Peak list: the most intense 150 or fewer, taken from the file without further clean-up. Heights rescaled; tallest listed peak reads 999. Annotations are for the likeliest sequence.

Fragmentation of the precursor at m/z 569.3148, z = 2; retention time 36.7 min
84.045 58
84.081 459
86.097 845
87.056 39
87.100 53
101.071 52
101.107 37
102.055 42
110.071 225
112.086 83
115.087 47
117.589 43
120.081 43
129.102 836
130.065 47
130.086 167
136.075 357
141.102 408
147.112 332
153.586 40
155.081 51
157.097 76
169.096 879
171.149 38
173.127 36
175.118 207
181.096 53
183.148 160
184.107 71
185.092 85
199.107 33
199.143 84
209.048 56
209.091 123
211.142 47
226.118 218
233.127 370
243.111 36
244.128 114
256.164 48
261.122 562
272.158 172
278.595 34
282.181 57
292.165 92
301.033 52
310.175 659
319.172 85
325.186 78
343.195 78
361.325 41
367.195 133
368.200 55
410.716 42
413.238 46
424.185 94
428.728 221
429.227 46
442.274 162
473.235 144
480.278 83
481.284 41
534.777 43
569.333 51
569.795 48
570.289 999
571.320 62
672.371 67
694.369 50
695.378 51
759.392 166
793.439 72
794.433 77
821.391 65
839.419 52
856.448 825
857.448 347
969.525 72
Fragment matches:
y1: 175.118
y4: 442.274
y5: 571.320
y6: 672.371
y7: 759.392
y8: 856.448
y8++: 428.728
y9: 969.525
b2: 169.096
b3: 282.181
y8-NH3: 839.419
a2: 141.102
immonium E-H2O: 84.045
immonium L/I: 86.097
immonium E: 102.055
immonium R-NH3: 112.086
immonium L/I iso1: 87.100
y8++ iso1: 429.227
y8 iso1: 857.448
Suggested sequence: APIPSTEGPLR
P(correct): 0.99
Mods: none
Elemental formula: C50H84N14O16
Monoisotopic mass: 1136.6190 Da
Mass error: -3.4 ppm
Share of listed intensity explained: 36%
Bond coverage: 7 of 10
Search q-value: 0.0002
Source protein: AsmA domain-containing protein (NITMOv2_0201, A0A0K2G6P0)
Protein's organism: Nitrospira moscoviensis
Neutral mass: 1136.615 Da

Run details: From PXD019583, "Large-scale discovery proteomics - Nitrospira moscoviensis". The sample derives from Nitrospira moscoviensis. Experimental condition: run type: fraction series; strain: M-1; genome: NZ_CP011801.1; material: cells; medium: NOB mineral salts medium with nitrite; setting: membrane bioreactor, steady state; extract: soluble protein fraction, high pH reversed-phase fractionated; fraction: high pH fraction 3. Proteolysis: trypsin. Analysis was carried out on Q Exactive.